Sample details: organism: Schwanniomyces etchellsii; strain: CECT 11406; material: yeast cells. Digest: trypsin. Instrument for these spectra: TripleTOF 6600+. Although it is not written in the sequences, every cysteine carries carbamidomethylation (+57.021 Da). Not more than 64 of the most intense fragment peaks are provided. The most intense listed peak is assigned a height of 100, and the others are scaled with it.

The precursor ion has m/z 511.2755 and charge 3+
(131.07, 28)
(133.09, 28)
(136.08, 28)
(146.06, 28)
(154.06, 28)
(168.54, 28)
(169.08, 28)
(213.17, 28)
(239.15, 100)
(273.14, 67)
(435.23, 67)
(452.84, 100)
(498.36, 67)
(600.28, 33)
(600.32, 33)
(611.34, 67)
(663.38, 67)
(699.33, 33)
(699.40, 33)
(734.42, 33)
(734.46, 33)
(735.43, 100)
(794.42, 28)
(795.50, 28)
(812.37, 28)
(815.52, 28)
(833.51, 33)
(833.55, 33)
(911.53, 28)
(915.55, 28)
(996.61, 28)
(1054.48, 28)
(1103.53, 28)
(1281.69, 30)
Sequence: NWADLVVATQSTVK (tentative)
Interpreted peaks:
(131.07, 28) (?)
(133.09, 28) (?)
(136.08, 28) (?)
(146.06, 28) (?)
(154.06, 28) (?)
(168.54, 28) (?)
(169.08, 28) (?)
(213.17, 28) (?)
(239.15, 100) (?)
(273.14, 67) (a(2))
(435.23, 67) (?)
(452.84, 100) (?)
(498.36, 67) (?)
(600.28, 33) (b(5))
(600.32, 33) (?)
(611.34, 67) (?)
(663.38, 67) (?)
(699.33, 33) (b(6))
(699.40, 33) (?)
(734.42, 33) (y(7))
(734.46, 33) (?)
(735.43, 100) (?)
(794.42, 28) (?)
(795.50, 28) (?)
(812.37, 28) (?)
(815.52, 28) (?)
(833.51, 33) (?)
(833.55, 33) (?)
(911.53, 28) (?)
(915.55, 28) (?)
(996.61, 28) (?)
(1054.48, 28) (?)
(1103.53, 28) (?)
(1281.69, 30) (?)